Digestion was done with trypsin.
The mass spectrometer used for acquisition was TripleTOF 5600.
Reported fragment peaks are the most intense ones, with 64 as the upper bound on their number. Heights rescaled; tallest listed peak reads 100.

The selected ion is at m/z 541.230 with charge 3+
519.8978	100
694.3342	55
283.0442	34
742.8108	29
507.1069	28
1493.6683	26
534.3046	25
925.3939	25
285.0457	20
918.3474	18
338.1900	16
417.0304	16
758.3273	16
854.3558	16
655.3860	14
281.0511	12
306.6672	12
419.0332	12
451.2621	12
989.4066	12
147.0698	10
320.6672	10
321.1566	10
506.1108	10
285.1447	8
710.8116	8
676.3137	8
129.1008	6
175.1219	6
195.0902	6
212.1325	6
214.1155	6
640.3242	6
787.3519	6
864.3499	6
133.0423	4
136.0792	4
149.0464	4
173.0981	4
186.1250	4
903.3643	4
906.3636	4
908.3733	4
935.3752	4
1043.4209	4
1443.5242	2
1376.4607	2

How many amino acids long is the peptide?
12 residues.

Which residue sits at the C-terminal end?
Arginine, written R.

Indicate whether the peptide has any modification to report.
Yes, this peptide carries oxidation on M5, carbamidomethylation on C7, carbamidomethylation on C8 and oxidation on M9.

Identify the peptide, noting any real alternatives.
1. HGKYM[Oxidation]AC[Carbamidomethyl]C[Carbamidomethyl]M[Oxidation]LYR - 99%

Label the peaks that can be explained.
{"C(cam) immonium": 133.0423, "y1": 175.1219, "b2": 195.0902, "y2-NH3": 321.1566, "y3": 451.2621, "precursor-CH4SO 3+": 519.8978, "y4-CH4SO": 534.3046, "b6-CH4SO": 640.3242, "y5-CH4SO": 694.3342, "y11-CH4SO 2+": 710.8116, "y11 2+": 742.8108, "y5": 758.3273, "b7": 864.3499, "y6": 918.3474, "y7": 989.4066}

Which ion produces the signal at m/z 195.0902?
m/z 195.0902 is assigned as b2, that is, the first 2 residues (HG), charge 1+.

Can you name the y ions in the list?
y1, y3, y5, y6, y7 and y11.

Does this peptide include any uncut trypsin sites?
The number of missed sites is 1: after K3.